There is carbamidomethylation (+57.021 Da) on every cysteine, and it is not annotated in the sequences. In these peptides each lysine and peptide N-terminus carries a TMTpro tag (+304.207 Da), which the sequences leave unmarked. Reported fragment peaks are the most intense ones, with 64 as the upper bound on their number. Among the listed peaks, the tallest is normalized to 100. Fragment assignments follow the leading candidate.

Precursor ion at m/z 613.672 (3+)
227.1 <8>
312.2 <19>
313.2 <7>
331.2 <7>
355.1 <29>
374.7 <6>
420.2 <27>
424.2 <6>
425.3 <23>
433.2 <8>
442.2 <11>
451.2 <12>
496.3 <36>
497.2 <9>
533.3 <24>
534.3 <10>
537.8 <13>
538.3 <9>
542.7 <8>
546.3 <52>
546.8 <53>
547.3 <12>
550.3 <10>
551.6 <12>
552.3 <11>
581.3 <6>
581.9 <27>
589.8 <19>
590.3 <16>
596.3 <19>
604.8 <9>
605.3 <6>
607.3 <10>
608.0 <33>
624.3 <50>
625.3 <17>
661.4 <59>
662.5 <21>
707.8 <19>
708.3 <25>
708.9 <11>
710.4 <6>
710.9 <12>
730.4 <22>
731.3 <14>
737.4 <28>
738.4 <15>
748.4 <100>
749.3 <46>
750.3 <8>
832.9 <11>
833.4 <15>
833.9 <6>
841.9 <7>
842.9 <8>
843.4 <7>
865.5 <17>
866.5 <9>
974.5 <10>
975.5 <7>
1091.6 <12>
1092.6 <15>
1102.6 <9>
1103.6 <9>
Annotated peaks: 312.2 [y2+] | 425.3 [y3+] | 496.3 [y4+] | 624.3 [y5+] | 737.4 [y6+] | 865.5 [y7+] | 433.2 [y7++] | 1091.6 [y9+] | 546.8 [y9++] | 589.8 [y10++] | 710.4 [y12++] | 420.2 [b1+] | 533.3 [b2+] | 661.4 [b3+] | 331.2 [b3++] | 748.4 [b4+] | 374.7 [b4++] | 974.5 [b6+] | 1102.6 [b7+] | 552.3 [b7++] | 708.3 [b10++] | 833.4 [b12++] | 607.3 [y5-NH3+] | 424.2 [y7-H2O++] | 730.4 [b4-H2O+] | 542.7 [b7-H2O++] | 608.0 [parent-H2O+++] | 497.2 [y4+ isotope] | 534.3 [b2+ isotope] | 625.3 [y5+ isotope] | 662.5 [b3+ isotope] | 738.4 [y6+ isotope] | 749.3 [b4+ isotope] | 866.5 [y7+ isotope] | 975.5 [b6+ isotope]
Candidates, best first:
* DIQSPEQIQALHR, probability 0.99
Modified residues: only the fixed ones; Monoisotopic mass: 1837.9971 Da; Share of listed intensity explained: 67%; Bonds covered: 11 of 12; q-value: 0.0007; Precursor neutral mass: 1837.994 Da; Order not shown by the fragments: P5-E6

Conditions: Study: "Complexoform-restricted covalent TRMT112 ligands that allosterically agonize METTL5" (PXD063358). Taxonomy: Homo sapiens. Conditions of this sample: strain: Ramos; material: cells; extract: streptavidin enrichment of probe-labelled proteins (protein-directed ABPP); method: TMT multiplex, MS3, Orbitrap; multiplexed conditions: DMSO or competitors FWG-1A, FWG-1B, FWG-2A, FWG-2B (50 µM, 3 h) followed by alkyne probes FWG-3A, FWG-3B, FWG-4A, FWG-4B (10 µM, 1 h); fraction: 06. Proteolysis was carried out with trypsin. Fragmentation used: CID. Low-resolution MS/MS; allow 0.5 m/z on fragment masses.